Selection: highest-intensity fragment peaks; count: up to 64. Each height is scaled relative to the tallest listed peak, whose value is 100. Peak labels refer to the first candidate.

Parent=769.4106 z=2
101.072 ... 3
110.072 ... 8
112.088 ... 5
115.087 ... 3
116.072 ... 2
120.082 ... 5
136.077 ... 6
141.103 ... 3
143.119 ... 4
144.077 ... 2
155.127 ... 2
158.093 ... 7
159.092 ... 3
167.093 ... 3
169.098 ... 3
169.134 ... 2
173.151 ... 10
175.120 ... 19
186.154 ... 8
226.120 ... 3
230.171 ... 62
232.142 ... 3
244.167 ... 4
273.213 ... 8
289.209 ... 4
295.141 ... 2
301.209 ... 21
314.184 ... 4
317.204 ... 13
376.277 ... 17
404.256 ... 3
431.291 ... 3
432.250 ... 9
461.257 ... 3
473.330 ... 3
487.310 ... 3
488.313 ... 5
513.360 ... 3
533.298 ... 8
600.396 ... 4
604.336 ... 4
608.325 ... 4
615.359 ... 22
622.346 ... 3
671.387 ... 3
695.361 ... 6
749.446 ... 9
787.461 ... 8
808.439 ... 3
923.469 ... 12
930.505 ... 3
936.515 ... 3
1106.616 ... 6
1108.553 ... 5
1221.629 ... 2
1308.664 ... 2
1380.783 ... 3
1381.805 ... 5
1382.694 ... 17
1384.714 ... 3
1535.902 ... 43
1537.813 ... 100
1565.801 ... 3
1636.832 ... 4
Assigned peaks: 175.12 (y1 +R) | 615.36 (y6) | 930.51 (y9 +SID) | 1221.63 (y12 +GSF) | 317.20 (b1 +(tmt)-S) | 461.26 (b3 +GS) | 608.33 (b4 +F) | 695.36 (b5 +S) | 808.44 (b6 +I) | 923.47 (b7 +D) | 1108.55 (b9 +QG) | 158.09 (y1-NH3) | 314.18 (y3-NH3) | 289.21 (a1) | 101.07 (immonium Q) | 112.09 (immonium R-NH3) | 120.08 (immonium F) | 230.17 (whole tag)
Top candidate: (tmt)-SGSFSIDQGVGVR
Estimated probability: 99%
Runners-up: none
Precursor mass error: -2.1 ppm; Protein: Metalloprotease TldD (tldD, Q0KCK6); Residues: 65-77; Species: Cupriavidus necator; Precursor neutral mass: 1536.807 Da

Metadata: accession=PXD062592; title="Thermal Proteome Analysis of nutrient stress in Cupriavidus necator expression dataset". Species: Cupriavidus necator H16. Experimental condition: strain: H16; material: cells. Proteins were cut into peptides with trypsin. Instrument: Q Exactive. These are deconvoluted peaks, so an ion of higher charge, the precursor included, can appear at its 1+ m/z.